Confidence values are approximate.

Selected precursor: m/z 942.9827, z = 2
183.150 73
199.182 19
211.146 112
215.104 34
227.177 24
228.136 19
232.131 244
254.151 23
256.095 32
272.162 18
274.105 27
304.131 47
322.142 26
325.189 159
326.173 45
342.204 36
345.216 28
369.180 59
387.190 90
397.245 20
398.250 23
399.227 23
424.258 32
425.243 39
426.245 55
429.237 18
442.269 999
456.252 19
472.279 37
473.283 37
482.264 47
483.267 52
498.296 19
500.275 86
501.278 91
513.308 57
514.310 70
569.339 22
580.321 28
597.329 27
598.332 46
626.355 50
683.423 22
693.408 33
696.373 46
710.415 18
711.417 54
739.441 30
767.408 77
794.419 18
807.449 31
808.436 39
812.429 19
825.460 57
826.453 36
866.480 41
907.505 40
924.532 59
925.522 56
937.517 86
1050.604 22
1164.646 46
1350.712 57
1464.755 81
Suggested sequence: ASYVNGENIAVAGYSTRL (strong, 90%)
Mods: none; Molecular formula: C82H129N23O28; Calculated monoisotopic mass: 1883.9377 Da; Bond coverage: 9 of 17; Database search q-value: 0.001; Observed mass: 1883.951 Da
Ions assigned: {"937.52": "y9", "1464.76": "y14", "767.41": "y7", "1350.71": "y13", "304.13": "b3-H2O", "1164.65": "y11", "696.37": "y6", "866.48": "y8", "322.14": "b3", "1050.60": "y10"}

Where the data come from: Sample source (organism): Homo sapiens. The study asks how aberrant SUMOylation shapes the HLA class-I immunopeptidome of lymphoma and other cancer cells. A panel of lymphoma cell lines was profiled by HLA-I ligandomics, and selected lines were treated with the SUMOylation inhibitor subasumstat (TAK-981), IFN-gamma or both. This deposit holds a single HLA class-I ligand run from one untreated panel cell line. Cells lysed in 1% CHAPS; HLA-A/B/C complexes immunopurified with W6/32 antibody, peptides eluted with 1% TFA, C18 desalted; nano-LC-MS/MS data-dependent acquisition on Orbitrap, unspecific Byonic search with netMHCpan binding assignment. Sample details: strain: Karpas-1106P; material: cells (cell line); health: primary mediastinal large B-cell lymphoma; extract: HLA class-I bound peptides (W6/32 immunopurification). Was there a digestion step? No, the peptides were measured without protease treatment. Setup: Q Exactive, HCD.